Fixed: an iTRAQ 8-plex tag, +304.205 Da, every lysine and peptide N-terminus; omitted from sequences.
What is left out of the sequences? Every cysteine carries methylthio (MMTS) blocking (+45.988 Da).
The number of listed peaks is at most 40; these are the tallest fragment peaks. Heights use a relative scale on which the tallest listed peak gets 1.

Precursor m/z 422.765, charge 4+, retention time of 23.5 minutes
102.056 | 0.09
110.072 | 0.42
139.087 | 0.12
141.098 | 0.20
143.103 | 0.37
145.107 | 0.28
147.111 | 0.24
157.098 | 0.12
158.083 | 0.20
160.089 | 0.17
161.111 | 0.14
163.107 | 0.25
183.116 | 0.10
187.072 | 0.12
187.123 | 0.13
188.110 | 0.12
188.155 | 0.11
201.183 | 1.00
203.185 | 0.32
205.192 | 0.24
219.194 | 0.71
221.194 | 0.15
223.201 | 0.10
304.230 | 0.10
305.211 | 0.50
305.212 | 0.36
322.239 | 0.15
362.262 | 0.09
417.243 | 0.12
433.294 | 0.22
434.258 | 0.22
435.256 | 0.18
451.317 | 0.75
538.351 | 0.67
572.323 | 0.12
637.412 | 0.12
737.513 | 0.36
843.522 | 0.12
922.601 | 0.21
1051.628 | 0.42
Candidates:
- KQGEVSK [0.99]
Bonds covered: 6 of 6 | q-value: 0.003 | Protein match: Core histone macro-H2A.1 (MACROH2A1, O75367) | Location: 161-167 | Observed mass: 1687.031 Da | Order not fixed by the main ion series: none
Assignments:
  102.06 E immonium
  305.21 whole tag
  433.29 b2^2+
  451.32 y1
  538.35 y2
  637.41 y3
  737.51 b1
  922.60 b3
  1051.63 b4

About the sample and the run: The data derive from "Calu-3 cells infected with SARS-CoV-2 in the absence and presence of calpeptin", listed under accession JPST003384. Sample from Homo sapiens. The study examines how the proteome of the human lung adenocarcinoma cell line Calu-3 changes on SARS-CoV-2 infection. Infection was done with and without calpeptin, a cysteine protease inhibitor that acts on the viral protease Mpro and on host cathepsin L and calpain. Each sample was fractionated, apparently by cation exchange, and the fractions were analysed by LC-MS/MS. Sample details: strain: Calu-3; material: cells. The proteins were cleaved with trypsin. Spectrometer: TripleTOF 5600.